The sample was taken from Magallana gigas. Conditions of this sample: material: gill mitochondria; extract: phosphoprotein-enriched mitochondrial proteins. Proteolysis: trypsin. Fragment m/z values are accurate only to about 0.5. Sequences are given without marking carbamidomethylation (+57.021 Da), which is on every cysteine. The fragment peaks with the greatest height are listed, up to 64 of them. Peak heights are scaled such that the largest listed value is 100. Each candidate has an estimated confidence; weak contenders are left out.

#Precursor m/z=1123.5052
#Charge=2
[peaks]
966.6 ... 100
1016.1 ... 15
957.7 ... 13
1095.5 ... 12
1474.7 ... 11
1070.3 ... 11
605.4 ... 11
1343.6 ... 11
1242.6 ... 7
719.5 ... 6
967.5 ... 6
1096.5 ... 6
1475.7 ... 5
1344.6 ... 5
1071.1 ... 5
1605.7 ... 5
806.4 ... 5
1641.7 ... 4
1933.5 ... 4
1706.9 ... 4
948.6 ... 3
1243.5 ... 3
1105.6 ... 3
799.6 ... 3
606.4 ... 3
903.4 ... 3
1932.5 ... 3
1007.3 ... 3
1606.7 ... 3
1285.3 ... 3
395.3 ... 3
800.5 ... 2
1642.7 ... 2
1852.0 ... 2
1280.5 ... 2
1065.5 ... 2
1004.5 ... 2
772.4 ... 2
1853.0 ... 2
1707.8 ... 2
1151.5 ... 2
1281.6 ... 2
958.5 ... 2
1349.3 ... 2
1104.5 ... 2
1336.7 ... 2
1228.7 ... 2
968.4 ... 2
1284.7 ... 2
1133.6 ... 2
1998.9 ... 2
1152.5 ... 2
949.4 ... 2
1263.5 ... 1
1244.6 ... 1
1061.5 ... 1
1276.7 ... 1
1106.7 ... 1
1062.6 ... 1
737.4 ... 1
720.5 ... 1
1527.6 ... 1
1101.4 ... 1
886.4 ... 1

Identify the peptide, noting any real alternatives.
TNVPQTMMTFECSNPIYGR
Match probability: 0.99

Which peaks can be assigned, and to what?
605.4 -> y5, 606.4 -> y5 isotope, 719.5 -> y6, 720.5 -> y6 isotope, 772.4 -> b7, 806.4 -> y7, 886.4 -> b8-NH3, 903.4 -> b8, 957.7 -> y16-H2O++, 966.6 -> y16++ or y8, 1004.5 -> b9, 1016.1 -> y17++, 1095.5 -> y9, 1096.5 -> y9 isotope, 1151.5 -> b10, 1152.5 -> b10 isotope, 1242.6 -> y10, 1243.5 -> y10 isotope, 1263.5 -> b11-NH3, 1280.5 -> b11, 1281.6 -> b11 isotope, 1343.6 -> y11, 1344.6 -> y11 isotope, 1474.7 -> y12, 1475.7 -> y12 isotope, 1527.6 -> b13, 1605.7 -> y13, 1606.7 -> y13 isotope, 1641.7 -> b14, 1642.7 -> b14 isotope, 1706.9 -> y14, 1707.8 -> y14 isotope, 1852.0 -> b16, 1853.0 -> b16 isotope